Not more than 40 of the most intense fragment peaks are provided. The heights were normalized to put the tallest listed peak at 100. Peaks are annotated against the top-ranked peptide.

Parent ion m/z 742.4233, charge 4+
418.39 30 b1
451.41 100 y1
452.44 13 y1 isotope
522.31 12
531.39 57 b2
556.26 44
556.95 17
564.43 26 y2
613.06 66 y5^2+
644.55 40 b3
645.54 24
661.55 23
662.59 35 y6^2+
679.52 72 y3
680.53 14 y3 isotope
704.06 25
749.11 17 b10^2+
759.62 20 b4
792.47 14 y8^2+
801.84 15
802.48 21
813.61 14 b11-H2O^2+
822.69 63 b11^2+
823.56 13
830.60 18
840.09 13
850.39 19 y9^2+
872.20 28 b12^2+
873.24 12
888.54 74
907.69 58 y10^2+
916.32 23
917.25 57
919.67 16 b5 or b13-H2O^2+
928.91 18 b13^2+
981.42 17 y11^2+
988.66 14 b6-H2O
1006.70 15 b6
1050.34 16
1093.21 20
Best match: [iTRAQ8plex]-LIIDC[Carbamidomethyl]SFDDLM[Oxidation]VLK[iTRAQ8plex]DIK[iTRAQ8plex] - 99%
Mods: an iTRAQ 8-plex tag on the N-terminus, carbamidomethylation on C5, oxidation on M11, an iTRAQ 8-plex tag on K14 and an iTRAQ 8-plex tag on K17
Formula: C112[13C]21H224N29[15N]3O38S2
Theoretical neutral mass: 2965.6636 Da
Bonds covered: 15 of 16
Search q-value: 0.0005

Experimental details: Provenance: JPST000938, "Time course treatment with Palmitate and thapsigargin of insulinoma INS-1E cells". The sample derives from Rattus rattus. Experimental condition: material: INS-1E insulinoma cells; strain: INS-1E. The proteins were cleaved with trypsin. Instrument used: LTQ Orbitrap Velos. Fragmentation used: CID. Fragment masses are of low resolution, good to about 0.5 m/z.